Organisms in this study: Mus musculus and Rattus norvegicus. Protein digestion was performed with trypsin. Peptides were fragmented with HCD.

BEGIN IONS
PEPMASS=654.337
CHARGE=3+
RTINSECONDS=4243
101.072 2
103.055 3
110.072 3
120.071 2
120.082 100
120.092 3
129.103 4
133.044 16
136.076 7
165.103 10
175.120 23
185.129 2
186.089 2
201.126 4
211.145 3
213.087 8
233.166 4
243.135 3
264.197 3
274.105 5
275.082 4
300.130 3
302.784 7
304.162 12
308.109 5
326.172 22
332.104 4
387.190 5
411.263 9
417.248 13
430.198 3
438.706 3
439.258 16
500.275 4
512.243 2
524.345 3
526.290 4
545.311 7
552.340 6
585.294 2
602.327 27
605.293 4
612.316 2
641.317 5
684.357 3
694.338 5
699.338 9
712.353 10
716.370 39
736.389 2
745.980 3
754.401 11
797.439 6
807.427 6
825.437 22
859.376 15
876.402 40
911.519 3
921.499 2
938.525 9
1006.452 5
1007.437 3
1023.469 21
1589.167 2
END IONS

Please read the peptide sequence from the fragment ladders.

For the precursor at m/z 654.337 in charge state 3+, the neutral mass is 1959.989 Da.

y ions, from the C-terminus, starting at water plus a proton (19.018):
y1 175.120: +156.102 = R
y2 304.162: +129.042 = E
y3 417.248: +113.086 = L/I
y4 545.311: +128.063 = Q
y5 602.327: +57.016 = G
y6 716.370: +114.043 = N
y7 876.402: +160.032 = C(+57.02)
y8 1023.469: +147.067 = F
How far from the last y ion to MH+? 937.53 = an open gap

In the b series, reading runs from the N-terminus and begins at a proton (1.007):
b2 211.145: +210.138 = perhaps L/I + P (order unknown)
b3 326.172: +115.027 = D
b4 439.258: +113.086 = L/I
b5 552.340: +113.082 = L/I
b7 754.401: +202.061 = perhaps A + M, or D + S (order unknown)
b8 825.437: +71.036 = A
b9 938.525: +113.088 = L/I

Putting the steps together: (210.138 Da)DLL(202.061 Da)ALFC(+57.02)NGQLER. This is not a full sequence. Mass does not tell L from I, so L stands for either.

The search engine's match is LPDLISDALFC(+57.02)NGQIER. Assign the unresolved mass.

210.138 Da is LP, whose residues add up to 210.137.
202.061 Da is SD, whose residues add up to 202.059.
The peptide's calculated mass is 1959.972 Da.

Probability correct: 0.99
Fragment matches:
m/z 101.072: immonium Q
m/z 120.082: immonium F
m/z 133.044: immonium C(cam)
m/z 175.120: y1
m/z 185.129: int. AL
m/z 186.089: int. GQ
m/z 201.126: int. IS
m/z 211.145: b2
m/z 213.087: int. PD
m/z 243.135: int. IE
m/z 274.105: int. SDA
m/z 275.082: int. C(+57.02)N
m/z 300.130: int. NGQ
m/z 304.162: y2
m/z 308.109: int. FC(+57.02)
m/z 326.172: b3
m/z 332.104: int. C(+57.02)NG
m/z 387.190: int. ISDA
m/z 411.263: a4
m/z 417.248: y3
m/z 438.706: y7 2+
m/z 439.258: b4
m/z 512.243: y8 2+
m/z 524.345: a5
m/z 526.290: int. PDLIS
m/z 545.311: y4
m/z 552.340: b5
m/z 585.294: y5-NH3
m/z 602.327: y5
m/z 641.317: int. PDLISD
m/z 699.338: y6-NH3
m/z 716.370: y6
m/z 736.389: b7-H2O
m/z 754.401: b7
m/z 797.439: a8
m/z 807.427: b8-H2O
m/z 825.437: b8
m/z 859.376: y7-NH3
m/z 876.402: y7
m/z 938.525: b9
m/z 1006.452: y8-NH3
m/z 1023.469: y8